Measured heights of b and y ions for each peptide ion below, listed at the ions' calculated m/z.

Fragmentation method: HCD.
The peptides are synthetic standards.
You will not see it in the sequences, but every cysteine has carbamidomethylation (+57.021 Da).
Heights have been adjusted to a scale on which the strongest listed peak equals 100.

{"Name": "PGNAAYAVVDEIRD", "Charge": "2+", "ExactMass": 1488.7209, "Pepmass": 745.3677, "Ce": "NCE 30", "mz": [155.081, 269.124, 290.146, 340.162, 403.230, 411.199, 532.273, 574.262, 645.299, 647.299, 744.367, 746.368, 845.436, 916.473, 1079.537, 1150.574, 1221.611, 1335.654, 1392.675], "intensity": [16, 60, 5, 57, 20, 40, 19, 20, 16, 16, 7, 46, 41, 89, 100, 52, 19, 12, 14], "label": ["b2", "b3", "y2", "b4", "y3", "b5", "y4", "b6", "b7", "y5", "b8", "y6", "y7", "y8", "y9", "y10", "y11", "y12", "y13"]}

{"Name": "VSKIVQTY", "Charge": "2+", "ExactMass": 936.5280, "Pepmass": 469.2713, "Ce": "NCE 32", "mz": [182.081, 187.108, 283.129, 315.203, 328.211, 411.187, 428.287, 510.256, 527.355, 655.414, 751.435, 756.461, 838.467], "intensity": [100, 12, 51, 16, 3, 6, 40, 3, 15, 10, 10, 5, 21], "label": ["y1", "b2", "y2", "b3", "b6++", "y3", "b4", "y4", "b5", "b6", "y6", "b7", "y7"]}

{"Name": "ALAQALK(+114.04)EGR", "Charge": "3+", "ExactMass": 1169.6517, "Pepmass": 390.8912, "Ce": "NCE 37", "mz": [175.119, 185.128, 232.140, 256.166, 302.164, 358.706, 361.183, 384.224, 394.225, 603.321, 716.405, 787.442, 915.501, 986.538], "intensity": [26, 49, 75, 7, 3, 6, 90, 9, 1, 72, 48, 100, 7, 3], "label": ["y1", "b2", "y2", "b3", "y4++", "y5++", "y3", "b4", "y6++", "y4", "y5", "y6", "y7", "y8"]}